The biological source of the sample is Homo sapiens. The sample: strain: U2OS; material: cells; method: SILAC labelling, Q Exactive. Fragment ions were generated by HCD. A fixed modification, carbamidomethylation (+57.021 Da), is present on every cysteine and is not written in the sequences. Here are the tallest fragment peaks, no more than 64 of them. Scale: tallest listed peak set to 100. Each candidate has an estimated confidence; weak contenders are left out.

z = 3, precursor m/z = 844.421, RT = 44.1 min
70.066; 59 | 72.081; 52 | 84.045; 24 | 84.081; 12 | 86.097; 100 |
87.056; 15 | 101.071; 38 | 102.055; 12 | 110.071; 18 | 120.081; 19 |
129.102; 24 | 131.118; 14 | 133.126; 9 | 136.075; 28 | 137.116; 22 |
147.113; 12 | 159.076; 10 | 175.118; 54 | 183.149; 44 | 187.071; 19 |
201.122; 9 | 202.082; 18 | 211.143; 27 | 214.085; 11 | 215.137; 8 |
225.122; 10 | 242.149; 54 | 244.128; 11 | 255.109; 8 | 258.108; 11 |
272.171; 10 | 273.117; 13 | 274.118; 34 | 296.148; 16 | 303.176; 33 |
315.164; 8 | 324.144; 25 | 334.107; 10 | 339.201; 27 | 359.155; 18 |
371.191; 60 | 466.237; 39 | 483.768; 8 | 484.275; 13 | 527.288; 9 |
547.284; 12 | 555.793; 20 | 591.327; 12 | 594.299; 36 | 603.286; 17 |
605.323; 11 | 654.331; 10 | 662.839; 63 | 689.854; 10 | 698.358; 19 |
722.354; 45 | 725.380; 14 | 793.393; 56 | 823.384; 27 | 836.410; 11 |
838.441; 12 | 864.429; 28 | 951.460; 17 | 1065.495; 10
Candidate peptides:
* PLQKEELQSGVDAANSAAQQYQR: 0.99
Elemental formula: C106H171N33O39
Calculated mass: 2530.2412 Da
Share of listed intensity explained: 75%
Backbone bonds with an ion: 17 of 22
From protein: Ras GTPase-activating-like protein IQGAP1 (IQGAP1, P46940)
Protein's organism: Homo sapiens
Order not shown by the fragments: P1-L2, K4-E6, L7-Q8, S9-G10
Interpreted peaks: 70.066 immonium P, 72.081 immonium V, 84.045 immonium E-H2O, 84.081 immonium K-NH3, 86.097 immonium L/I, 87.056 immonium N, 101.071 immonium Q, 102.055 immonium E, 136.075 immonium Y, 159.076 SA internal, 175.118 y1, 183.149 a2, 187.071 DA internal, 202.082 NS internal, 211.143 b2, 242.149 LQ internal, 244.128 SGV internal, 255.109 QSG-H2O internal, 258.108 DAA internal, 273.117 QSG internal, 303.176 y2, 339.201 b3, 359.155 SGVD internal, 371.191 ELQ internal, 466.237 y3, 483.768 b8^2, 547.284 b10-NH3^2, 555.793 b10^2, 594.299 y4, 605.323 b11^2, 654.331 b12-NH3^2, 662.839 b12^2, 698.358 b13^2, 722.354 y5, 725.380 b6, 793.393 y6, 864.429 y7, 951.460 y8, 1065.495 y9